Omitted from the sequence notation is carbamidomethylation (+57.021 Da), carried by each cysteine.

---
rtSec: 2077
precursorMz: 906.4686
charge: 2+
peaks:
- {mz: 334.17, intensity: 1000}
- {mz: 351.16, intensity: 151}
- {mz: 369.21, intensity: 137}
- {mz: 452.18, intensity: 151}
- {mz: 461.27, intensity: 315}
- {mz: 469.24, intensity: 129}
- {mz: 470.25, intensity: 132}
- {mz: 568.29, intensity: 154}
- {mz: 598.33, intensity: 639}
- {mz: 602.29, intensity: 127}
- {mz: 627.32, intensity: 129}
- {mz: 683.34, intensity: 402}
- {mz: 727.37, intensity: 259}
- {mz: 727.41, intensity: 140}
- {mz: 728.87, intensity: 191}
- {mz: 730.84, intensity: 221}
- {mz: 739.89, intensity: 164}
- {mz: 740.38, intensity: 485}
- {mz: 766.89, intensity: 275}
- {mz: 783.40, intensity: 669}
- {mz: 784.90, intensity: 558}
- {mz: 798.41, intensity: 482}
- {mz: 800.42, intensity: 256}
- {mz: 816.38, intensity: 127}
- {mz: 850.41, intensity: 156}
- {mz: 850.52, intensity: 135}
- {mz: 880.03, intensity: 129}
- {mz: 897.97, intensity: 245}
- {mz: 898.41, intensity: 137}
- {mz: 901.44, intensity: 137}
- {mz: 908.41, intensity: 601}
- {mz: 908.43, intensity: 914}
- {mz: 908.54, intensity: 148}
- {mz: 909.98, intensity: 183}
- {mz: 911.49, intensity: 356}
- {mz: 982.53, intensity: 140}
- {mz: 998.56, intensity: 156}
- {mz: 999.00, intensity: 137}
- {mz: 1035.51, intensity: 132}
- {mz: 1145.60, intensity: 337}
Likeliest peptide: FVSIGYYALAEHSQVK
Confidence: near certain, 99%
Alternatives: -
Mods: none
Molecular formula: C85H126N20O24
Monoisotopic mass: 1810.9254 Da
Precursor error: -1.5 ppm
Explained intensity: 45%
Cleavages seen: 10 of 15
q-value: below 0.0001
Observed mass: 1810.923 Da
Order taken from the database: F1-V2, G5-Y6, S13-K16
Identified fragments: 334.17 = b3+ | 783.40 = y14++ | 598.33 = y5+ | 798.41 = y7+ | 683.34 = y12++ | 911.49 = y8+ | 1145.60 = y10+ | 461.27 = y4+ | 727.37 = y6+ | 897.97 = prec-NH3++ | 739.89 = y13++ | 982.53 = y9+ | 901.44 = b8+

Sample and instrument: Sample origin: Flavobacterium sp. F52. Experimental condition: strain: DSM2064 (UW101); material: whole cells; medium: minimal A medium with xyloglucan. Protein digestion was performed with trypsin. The spectra were recorded on Orbitrap Fusion.